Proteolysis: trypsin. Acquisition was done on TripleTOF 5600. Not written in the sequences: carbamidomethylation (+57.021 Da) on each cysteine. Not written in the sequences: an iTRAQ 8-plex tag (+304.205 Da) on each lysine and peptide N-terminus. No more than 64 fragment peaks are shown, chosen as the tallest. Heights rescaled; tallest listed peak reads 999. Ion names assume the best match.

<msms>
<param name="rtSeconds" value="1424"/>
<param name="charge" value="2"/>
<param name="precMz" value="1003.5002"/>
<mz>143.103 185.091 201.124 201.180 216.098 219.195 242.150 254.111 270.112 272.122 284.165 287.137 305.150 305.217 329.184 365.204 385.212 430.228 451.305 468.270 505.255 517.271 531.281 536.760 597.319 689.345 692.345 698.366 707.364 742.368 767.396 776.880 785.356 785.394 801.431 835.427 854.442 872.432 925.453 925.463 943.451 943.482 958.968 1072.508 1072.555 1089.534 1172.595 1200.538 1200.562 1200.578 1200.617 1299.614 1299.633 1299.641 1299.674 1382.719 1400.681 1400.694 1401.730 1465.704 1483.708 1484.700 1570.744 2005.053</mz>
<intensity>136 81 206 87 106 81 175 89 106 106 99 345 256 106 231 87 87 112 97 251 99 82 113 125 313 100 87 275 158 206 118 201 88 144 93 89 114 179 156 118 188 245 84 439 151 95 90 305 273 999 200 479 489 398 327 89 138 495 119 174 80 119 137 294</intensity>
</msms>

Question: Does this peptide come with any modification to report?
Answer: Nope.

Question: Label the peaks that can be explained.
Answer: 305.15 = y3+ +QSA; 505.26 = y5+ +SL; 707.36 = y7+ +TT; 468.27 = b1+ +Y; 597.32 = b2+ +E; 698.37 = b3+ +T; 785.39 = b4+ +S; 872.43 = b5+ +S; 943.48 = b6+ +A; 1072.51 = b7+ +E; 1200.56 = b8+ +Q; 1299.64 = b9+ +V; 1400.68 = b10+ +T; 287.14 = y3-H2O+; 689.35 = y7-H2O+; 767.40 = b4-H2O+; 925.45 = b6-H2O+; 1483.71 = b11-H2O+; 1484.70 = b11-NH3+; 1570.74 = b12-H2O+; 329.18 = internal QVT; 430.23 = internal QVTT

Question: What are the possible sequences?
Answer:
* YETSSAEQVTTSLQSA 99%

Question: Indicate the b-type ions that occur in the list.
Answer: b1, b2, b3, b4, b5, b6, b7, b8, b9 and b10.